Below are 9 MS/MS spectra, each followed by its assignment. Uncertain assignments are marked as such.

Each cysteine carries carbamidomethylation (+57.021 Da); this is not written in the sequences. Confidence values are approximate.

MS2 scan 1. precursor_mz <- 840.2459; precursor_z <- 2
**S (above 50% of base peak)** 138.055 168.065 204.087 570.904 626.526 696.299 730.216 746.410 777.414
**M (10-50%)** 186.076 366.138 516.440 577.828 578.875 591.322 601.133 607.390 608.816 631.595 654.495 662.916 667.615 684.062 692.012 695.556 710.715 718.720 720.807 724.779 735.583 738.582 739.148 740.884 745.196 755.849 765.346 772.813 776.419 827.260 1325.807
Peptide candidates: not identified
Precursor neutral mass: 1678.477 Da

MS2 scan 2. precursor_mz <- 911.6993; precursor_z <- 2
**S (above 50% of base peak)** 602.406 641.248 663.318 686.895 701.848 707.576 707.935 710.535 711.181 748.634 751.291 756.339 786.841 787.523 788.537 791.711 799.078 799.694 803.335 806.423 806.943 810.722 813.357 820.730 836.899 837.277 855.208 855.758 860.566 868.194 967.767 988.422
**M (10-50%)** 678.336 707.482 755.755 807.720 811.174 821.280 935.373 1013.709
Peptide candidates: unknown
Precursor neutral mass: 1821.384 Da

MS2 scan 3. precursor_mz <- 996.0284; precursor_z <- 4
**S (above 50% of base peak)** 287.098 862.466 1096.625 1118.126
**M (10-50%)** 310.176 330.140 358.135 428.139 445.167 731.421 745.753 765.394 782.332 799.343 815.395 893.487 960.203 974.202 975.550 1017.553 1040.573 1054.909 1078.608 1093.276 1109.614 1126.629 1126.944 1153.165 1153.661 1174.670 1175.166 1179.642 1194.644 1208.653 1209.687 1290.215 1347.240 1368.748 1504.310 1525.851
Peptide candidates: no peptide assigned
Precursor neutral mass: 3980.084 Da

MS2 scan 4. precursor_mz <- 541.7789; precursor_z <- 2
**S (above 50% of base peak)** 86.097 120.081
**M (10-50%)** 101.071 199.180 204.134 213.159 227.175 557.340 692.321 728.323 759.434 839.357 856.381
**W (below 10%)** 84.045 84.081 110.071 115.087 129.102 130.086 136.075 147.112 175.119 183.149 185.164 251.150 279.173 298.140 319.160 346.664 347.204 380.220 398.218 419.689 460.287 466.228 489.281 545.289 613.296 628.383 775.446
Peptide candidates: unidentified
Precursor neutral mass: 1081.543 Da

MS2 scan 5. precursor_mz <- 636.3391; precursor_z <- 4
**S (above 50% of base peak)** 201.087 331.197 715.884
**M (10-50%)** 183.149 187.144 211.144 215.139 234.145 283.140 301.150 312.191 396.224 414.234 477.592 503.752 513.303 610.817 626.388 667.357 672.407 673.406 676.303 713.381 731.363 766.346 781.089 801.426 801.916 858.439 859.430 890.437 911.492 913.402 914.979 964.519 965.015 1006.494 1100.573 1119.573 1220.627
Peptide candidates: no confident match
Precursor neutral mass: 2541.327 Da

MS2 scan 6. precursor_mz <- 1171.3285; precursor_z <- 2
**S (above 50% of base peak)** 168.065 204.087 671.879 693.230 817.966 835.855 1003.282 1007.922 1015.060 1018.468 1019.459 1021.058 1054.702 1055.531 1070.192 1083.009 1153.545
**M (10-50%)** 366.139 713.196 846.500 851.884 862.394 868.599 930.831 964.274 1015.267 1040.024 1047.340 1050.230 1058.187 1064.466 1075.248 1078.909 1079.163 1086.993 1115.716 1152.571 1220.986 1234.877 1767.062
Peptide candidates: no reliable match
Precursor neutral mass: 2340.642 Da

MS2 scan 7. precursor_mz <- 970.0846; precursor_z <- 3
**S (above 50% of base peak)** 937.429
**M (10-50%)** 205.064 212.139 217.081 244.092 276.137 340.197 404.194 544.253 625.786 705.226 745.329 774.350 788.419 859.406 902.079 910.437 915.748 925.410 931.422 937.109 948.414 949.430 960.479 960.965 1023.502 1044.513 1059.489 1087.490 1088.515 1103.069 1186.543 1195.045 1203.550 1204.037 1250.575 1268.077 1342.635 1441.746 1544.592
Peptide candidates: unidentified
Precursor neutral mass: 2907.232 Da

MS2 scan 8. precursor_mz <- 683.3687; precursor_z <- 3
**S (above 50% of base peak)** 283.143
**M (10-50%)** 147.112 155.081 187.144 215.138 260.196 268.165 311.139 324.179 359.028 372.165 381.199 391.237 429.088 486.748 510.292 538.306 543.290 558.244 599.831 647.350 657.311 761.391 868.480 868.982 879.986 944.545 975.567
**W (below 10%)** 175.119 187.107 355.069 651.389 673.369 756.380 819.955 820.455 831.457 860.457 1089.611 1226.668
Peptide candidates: no reliable match
Precursor neutral mass: 2047.084 Da

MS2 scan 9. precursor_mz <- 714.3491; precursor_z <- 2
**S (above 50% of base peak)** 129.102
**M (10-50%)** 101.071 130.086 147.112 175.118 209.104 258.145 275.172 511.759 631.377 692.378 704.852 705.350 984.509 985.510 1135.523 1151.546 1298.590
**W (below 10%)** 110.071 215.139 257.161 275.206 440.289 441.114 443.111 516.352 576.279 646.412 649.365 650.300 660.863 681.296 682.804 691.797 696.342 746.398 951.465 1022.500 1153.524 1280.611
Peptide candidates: no confident match
Precursor neutral mass: 1426.684 Da

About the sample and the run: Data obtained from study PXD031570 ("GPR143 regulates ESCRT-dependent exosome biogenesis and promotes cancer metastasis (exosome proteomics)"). The sample derives from Homo sapiens. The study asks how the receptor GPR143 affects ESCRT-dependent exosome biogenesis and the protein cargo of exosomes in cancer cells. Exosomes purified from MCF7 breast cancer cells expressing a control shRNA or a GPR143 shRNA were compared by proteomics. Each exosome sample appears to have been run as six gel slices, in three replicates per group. Instrument | Q Exactive.